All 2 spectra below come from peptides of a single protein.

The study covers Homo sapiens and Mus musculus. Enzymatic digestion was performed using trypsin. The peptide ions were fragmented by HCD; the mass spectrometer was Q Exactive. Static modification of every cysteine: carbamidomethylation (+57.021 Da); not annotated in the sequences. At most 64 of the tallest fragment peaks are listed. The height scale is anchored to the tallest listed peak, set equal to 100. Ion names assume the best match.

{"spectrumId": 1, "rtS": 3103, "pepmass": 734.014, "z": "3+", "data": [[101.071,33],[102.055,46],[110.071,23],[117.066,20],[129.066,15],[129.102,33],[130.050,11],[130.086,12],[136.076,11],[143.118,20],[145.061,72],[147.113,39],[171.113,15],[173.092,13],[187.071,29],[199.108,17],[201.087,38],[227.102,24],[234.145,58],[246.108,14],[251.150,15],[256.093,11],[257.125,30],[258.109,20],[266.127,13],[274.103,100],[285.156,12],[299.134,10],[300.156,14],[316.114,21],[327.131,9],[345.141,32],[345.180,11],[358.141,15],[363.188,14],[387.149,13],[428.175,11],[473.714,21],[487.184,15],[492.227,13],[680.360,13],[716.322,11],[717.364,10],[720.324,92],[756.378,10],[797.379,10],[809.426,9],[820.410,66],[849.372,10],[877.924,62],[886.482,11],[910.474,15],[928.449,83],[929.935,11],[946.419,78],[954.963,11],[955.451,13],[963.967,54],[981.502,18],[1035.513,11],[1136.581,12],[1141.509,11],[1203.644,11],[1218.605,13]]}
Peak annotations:
y1 +K: 147.11
y2 +S: 234.15
y3 +E: 363.19
y4 +Q(deam): 492.23
y6 +PM: 720.32
y7 +E: 849.37
y8 +P: 946.42
y8 2+: 473.71
y13 2+: 756.38
y15 2+ +GA: 820.41
y16 2+ +D: 877.92
y17 2+ +T: 928.45
y18 2+ +A: 963.97
b2 +SG: 145.06
b3 +E: 274.10
b4 +A: 345.14
y1-H2O: 129.10
y1-NH3: 130.09
y3-H2O: 345.18
y3-H2O 2+: 173.09
y18-H2O 2+: 954.96
y18-NH3 2+: 955.45
b3-H2O: 256.09
b4-H2O: 327.13
b5-H2O: 428.18
a2: 117.07
a3: 246.11
GA internal: 129.07
GE internal: 187.07
PE-CO internal: 199.11
EA internal: 201.09
PE internal: 227.10
GEA internal: 258.11
EPM internal: 358.14
EPMQ(deam) internal: 487.18
Q immonium: 101.07
E immonium: 102.06
First choice: SGEATDGARPQALPEPMQ(deam)ESK
Estimated confidence: firm

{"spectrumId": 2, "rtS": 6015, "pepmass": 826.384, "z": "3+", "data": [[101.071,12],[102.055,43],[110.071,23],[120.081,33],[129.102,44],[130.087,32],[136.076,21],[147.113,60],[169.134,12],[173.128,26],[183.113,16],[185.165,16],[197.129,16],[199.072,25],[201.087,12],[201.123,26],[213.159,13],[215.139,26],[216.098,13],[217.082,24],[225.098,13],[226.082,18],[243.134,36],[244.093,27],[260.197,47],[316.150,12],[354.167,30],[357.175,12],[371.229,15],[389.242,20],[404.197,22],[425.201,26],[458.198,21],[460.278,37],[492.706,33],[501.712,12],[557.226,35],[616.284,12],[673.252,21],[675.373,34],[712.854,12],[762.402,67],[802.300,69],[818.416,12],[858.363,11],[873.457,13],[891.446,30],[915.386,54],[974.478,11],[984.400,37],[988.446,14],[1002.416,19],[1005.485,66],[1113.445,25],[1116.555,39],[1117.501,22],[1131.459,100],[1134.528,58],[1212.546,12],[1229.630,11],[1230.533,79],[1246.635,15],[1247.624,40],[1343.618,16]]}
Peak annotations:
y1 +K: 147.11
y2 +L: 260.20
y3 +E: 389.24
y4 +A: 460.28
y6 +SQ: 675.37
y7 +S: 762.40
y8 +Q(deam): 891.45
y9 +N: 1005.49
y10 +E: 1134.53
y11 +L: 1247.62
b2 +HS: 225.10
b6: 673.25
b7 +E: 802.30
b8 +L: 915.39
b8 2+: 458.20
b9 +S: 1002.42
b9 2+: 501.71
b10 +E: 1131.46
b11 +V: 1230.53
b12 +L: 1343.62
b15 2+ +ENQ(deam): 858.36
y1-H2O: 129.10
y1-NH3: 130.09
y3-H2O: 371.23
y9-NH3: 988.45
y10-NH3: 1117.50
b9-H2O: 984.40
b9-H2O 2+: 492.71
b10-H2O: 1113.45
b10-H2O 2+: 557.23
LS-CO internal: 173.13
LS-H2O internal: 183.11
VL-CO internal: 185.17
SE-H2O internal: 199.07
AE internal: 201.09
LS internal: 201.12
VL internal: 213.16
EL-CO internal: 215.14
SQ internal: 216.10
SE internal: 217.08
EN-H2O internal: 226.08
EL internal: 243.13
EN internal: 244.09
SEV internal: 316.15
LEN internal: 357.18
Q immonium: 101.07
E immonium: 102.06
H immonium: 110.07
F immonium: 120.08
First choice: HSGFEDELSEVLENQ(deam)SSQAELK
Estimated confidence: good

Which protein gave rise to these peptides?
Chromogranin-A (CHGA, P10645, Homo sapiens).

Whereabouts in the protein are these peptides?
HSGFEDELSEVLENQSSQAELK (97-118), SGEATDGARPQALPEPMQESK (142-162).

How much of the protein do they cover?
9%, that is 43 of 457 residues.